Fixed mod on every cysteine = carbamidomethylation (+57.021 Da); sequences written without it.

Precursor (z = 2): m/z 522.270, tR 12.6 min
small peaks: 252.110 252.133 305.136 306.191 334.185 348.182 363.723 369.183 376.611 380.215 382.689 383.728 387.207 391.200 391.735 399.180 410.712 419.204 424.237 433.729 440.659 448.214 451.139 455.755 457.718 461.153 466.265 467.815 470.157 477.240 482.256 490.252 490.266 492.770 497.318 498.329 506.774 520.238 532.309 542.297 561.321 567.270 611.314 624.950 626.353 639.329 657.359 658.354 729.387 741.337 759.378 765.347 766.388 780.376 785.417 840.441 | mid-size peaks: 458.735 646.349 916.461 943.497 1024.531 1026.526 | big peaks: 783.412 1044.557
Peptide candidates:
1. LM(ox)HNIGGSAK (90%)
Elemental formula: C43H74N14O14S; Cleavages seen: 3 of 9; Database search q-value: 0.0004; From protein: HATPase superfamily protein (CCNA_01083, A0A0H3C7A1); Protein positions: 102-111; Organism: Caulobacter vibrioides; Neutral mass: 1042.525 Da; Stretches of unproven order: L1-M2, I5-K10
Assignments: 783.412 [y8]; 646.349 [y7]; 532.309 [y6]; 490.266 [p-CH4SO²⁺]; 766.388 [y8-NH3]; 334.185 [b3-CH4SO]

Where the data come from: Species of origin: Caulobacter vibrioides NA1000. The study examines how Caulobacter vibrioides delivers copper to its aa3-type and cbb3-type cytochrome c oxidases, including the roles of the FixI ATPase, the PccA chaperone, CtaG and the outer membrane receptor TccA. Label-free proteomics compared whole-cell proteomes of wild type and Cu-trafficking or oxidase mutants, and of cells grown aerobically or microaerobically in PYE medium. The protein sample was treated with trypsin for digestion. Instrument: timsTOF Pro.